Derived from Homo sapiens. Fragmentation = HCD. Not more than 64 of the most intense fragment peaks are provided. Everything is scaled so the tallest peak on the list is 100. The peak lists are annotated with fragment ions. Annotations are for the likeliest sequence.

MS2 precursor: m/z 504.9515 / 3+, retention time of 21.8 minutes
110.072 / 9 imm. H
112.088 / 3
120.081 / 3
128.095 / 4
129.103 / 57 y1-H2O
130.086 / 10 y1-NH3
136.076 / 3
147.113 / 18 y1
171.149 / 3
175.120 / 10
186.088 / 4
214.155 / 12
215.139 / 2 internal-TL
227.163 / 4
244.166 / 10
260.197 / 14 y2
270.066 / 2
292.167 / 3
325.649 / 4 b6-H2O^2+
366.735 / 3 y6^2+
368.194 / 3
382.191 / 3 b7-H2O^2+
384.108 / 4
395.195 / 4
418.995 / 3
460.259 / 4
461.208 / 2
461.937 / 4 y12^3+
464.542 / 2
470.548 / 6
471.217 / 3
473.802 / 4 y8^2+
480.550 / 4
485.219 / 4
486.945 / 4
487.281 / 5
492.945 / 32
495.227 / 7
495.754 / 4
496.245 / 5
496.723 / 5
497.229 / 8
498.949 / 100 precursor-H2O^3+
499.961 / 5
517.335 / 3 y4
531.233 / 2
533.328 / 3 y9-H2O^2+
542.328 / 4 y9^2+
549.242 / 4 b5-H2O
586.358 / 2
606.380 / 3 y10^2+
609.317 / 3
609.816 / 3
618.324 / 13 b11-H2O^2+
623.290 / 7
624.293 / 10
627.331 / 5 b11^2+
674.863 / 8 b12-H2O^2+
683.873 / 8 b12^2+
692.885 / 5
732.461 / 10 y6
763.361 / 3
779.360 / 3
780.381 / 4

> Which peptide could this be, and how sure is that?
- EGDKHTLSKKELK	confident, 99%